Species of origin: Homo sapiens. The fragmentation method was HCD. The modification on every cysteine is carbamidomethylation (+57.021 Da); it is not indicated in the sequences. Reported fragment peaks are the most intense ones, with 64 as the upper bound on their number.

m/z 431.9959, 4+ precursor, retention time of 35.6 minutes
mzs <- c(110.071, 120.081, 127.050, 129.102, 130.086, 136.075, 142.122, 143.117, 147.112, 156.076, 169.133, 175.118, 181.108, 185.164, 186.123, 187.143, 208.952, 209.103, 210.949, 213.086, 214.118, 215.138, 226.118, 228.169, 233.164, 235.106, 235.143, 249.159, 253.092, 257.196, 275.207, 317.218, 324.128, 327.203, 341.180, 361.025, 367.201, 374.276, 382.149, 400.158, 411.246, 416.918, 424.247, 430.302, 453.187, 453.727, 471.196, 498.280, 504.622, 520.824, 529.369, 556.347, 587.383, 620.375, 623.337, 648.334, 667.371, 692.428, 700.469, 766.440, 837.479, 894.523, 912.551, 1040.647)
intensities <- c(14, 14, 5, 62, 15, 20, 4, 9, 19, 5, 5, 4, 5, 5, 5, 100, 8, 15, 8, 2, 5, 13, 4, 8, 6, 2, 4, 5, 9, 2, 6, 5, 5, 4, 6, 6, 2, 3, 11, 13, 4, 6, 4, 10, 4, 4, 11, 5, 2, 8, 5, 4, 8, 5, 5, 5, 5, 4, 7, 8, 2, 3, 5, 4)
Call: TLFDHAPDKLNVVKK (confident)
PTMs: none; Molecular formula: C79H129N21O22; Error: -4.4 ppm; Protein: Alpha-parvin (PARVA, Q9NVD7); Residues: 252-266; Organism: Homo sapiens; Neutral mass: 1723.954 Da; Residues whose order the peaks leave open: T1-L2, F3-D4, P7-K9, N11-V12
Peak labels: 110.071 is H immonium; 120.081 is F immonium; 129.102 is y1-H2O; 130.086 is y1-NH3; 147.112 is y1; 187.143 is a2; 215.138 is b2; 257.196 is y2-H2O; 275.207 is y2; 324.128 is int DHA; 327.203 is int LNV; 341.180 is int PDK; 374.276 is y3; 400.158 is int FDH; 416.918 is y11+++; 471.196 is int FDHA; 520.824 is y9++; 556.347 is y10++; 587.383 is y5; 667.371 is int PDKLNV; 700.469 is y6; 1040.647 is y9